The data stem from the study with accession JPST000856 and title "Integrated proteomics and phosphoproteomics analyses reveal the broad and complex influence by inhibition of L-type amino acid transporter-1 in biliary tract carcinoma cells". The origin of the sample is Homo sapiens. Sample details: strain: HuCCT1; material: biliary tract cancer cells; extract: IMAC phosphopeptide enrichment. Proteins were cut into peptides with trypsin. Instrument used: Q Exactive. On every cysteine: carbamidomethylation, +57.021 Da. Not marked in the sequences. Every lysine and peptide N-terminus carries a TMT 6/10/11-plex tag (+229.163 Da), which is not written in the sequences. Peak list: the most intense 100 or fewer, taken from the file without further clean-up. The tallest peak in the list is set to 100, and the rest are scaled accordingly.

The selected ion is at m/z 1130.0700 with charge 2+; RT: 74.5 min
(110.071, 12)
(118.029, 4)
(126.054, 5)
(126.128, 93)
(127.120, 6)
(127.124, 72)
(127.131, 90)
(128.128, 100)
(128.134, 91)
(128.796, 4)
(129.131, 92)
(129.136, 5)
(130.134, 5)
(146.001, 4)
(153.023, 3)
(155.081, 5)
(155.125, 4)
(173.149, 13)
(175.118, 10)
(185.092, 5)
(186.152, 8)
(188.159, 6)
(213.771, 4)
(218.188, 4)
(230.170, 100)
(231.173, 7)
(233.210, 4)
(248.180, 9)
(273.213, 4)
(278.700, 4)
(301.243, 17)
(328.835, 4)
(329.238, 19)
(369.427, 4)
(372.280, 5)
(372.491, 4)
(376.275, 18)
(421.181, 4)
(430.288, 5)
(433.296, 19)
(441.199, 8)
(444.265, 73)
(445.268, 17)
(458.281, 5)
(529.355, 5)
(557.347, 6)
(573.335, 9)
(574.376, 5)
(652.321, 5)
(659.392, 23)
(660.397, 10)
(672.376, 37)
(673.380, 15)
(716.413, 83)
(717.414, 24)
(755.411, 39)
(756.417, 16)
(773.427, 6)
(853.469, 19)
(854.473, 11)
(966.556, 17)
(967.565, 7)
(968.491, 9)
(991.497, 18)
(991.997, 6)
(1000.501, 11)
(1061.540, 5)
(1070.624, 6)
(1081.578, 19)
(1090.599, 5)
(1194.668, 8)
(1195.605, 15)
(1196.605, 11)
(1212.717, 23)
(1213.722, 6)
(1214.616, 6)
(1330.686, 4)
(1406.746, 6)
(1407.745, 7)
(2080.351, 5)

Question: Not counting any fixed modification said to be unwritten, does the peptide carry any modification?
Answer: Yes, namely phosphorylation on T5.

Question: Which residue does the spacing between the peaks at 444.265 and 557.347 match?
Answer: Taking the difference yields 113.082, in agreement with leucine or isoleucine (L/I), residue mass 113.084.

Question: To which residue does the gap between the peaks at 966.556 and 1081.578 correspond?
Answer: Gap of 115.022 observed, consistent with residue mass 115.027 for aspartate (D).

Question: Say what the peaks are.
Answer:
m/z 110.07: Imm-H
m/z 126.13: reporter
m/z 127.12: reporter
m/z 127.12: reporter
m/z 127.13: reporter
m/z 128.13: reporter
m/z 128.13: reporter
m/z 129.13: reporter
m/z 129.14: reporter
m/z 130.13: reporter
m/z 155.08: internal GP
m/z 230.17: cleaved tag
m/z 231.17: cleaved tag iso1
m/z 301.24: a1
m/z 329.24: b1
m/z 376.28: y1
m/z 421.18: internal HGPE
m/z 433.30: y2
m/z 441.20: internal PDID
m/z 444.27: b2
m/z 445.27: b2 iso1
m/z 529.36: a3
m/z 557.35: b3
m/z 659.39: y4
m/z 660.40: y4 iso1
m/z 672.38: b4
m/z 673.38: b4 iso1
m/z 716.41: y5
m/z 717.41: y5 iso1
m/z 755.41: b5-H3PO4
m/z 756.42: b5-H3PO4 iso1
m/z 853.47: y6
m/z 854.47: y6 iso1
m/z 966.56: y7
m/z 967.57: y7 iso1
m/z 1081.58: y8
m/z 1194.67: y9
m/z 1195.61: b9-H3PO4
m/z 1196.61: b9-H3PO4 iso1
m/z 1406.75: y11
m/z 1407.75: y11 iso1

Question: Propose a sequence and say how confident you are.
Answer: VDIDT[+79.9663]PDIDIHGPEGK [firm]